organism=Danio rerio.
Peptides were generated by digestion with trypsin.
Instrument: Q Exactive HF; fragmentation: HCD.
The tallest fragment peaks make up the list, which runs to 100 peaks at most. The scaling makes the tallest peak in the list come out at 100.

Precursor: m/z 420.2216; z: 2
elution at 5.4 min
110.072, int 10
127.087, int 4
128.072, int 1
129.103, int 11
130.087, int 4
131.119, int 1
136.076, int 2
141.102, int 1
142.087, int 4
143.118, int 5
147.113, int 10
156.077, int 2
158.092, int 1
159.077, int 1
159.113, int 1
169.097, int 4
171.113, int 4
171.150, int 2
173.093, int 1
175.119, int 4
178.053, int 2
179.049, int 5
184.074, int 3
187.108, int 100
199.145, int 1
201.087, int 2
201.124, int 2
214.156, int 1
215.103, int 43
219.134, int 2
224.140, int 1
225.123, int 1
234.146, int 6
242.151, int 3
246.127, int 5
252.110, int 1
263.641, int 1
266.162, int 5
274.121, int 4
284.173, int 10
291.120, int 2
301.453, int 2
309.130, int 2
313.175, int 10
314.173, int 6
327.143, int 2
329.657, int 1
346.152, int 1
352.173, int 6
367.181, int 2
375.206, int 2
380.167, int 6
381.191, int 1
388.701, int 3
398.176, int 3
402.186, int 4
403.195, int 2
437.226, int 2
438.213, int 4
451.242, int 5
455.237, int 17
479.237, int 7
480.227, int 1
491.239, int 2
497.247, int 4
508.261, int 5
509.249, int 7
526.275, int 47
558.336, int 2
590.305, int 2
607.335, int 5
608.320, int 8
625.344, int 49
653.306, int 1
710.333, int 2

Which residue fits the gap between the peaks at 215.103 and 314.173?
The step is 99.070; valine (V) has residue mass 99.068 and matches it.

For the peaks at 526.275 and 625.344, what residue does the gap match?
The interval measures 99.069 and matches valine (V), residue mass 99.068.

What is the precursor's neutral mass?
M = (m/z − 1.00728) × 2 = 838.429 Da.

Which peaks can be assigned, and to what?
{"y1": 147.113, "y2": 284.173, "y4": 455.237, "y5": 526.275, "y5²⁺": 263.641, "y6": 625.344, "y6²⁺": 313.175, "b2": 215.103, "b3": 314.173, "y1-H2O": 129.103, "y1-NH3": 130.087, "y2-H2O": 266.162, "y3-NH3": 381.191, "y4-H2O": 437.226, "y4-NH3": 438.213, "y5-NH3": 509.249, "y6-NH3": 608.320, "a2": 187.108, "int(VA-CO)": 143.118, "int(VA)": 171.113, "int(VV-CO)": 171.150, "int(VV)": 199.145, "int(NH)": 252.110, "int(GNH)": 309.130, "int(AGNH)": 380.167, "imm. H": 110.072}

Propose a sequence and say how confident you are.
DVVAGNHK
Certainty: very strong, 98%
Other contenders: none in contention

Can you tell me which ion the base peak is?
The ion a2 gives the peak at m/z 187.108; it corresponds to the first 2 residues (DV), charge 1+, minus CO.